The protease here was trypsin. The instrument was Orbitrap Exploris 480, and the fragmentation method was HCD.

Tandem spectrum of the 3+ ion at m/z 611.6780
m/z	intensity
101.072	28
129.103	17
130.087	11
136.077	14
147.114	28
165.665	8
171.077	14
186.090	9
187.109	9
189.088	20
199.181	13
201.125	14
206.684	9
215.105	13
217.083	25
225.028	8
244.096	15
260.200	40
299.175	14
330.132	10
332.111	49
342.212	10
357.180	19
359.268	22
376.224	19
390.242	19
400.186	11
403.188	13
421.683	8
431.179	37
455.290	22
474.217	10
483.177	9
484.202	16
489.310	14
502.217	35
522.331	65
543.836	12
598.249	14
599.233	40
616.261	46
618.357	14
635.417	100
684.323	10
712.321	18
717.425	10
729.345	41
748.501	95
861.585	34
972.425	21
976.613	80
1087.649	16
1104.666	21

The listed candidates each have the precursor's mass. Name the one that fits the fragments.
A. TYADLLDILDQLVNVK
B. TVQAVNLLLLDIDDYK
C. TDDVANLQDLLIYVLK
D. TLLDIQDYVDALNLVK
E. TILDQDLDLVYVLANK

Selected: C, TDDVANLQDLLIYVLK.

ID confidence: 99%
Peak assignments: imm. Q 101.072 | y1-H2O 129.103 | y1-NH3 130.087 | imm. Y 136.077 | y1 147.114 | internal-AN 186.090 | internal-DV-CO 187.109 | a2 189.088 | internal-DV 215.105 | b2 217.083 | internal-QD 244.096 | y2 260.200 | internal-ANL 299.175 | internal-DDV 330.132 | b3 332.111 | internal-LQD 357.180 | y3 359.268 | internal-IYV 376.224 | internal-LIY 390.242 | internal-DVAN 400.186 | a4 403.188 | b4 431.179 | internal-DLLI 455.290 | b5-H2O 484.202 | internal-LIYV 489.310 | b5 502.217 | y4 522.331 | y9-H2O²⁺ 543.836 | b6-H2O 598.249 | b6-NH3 599.233 | b6 616.261 | y5 635.417 | b7-NH3 712.321 | b7 729.345 | y6 748.501 | y7 861.585 | b9 972.425 | y8 976.613 | y9-NH3 1087.649 | y9 1104.666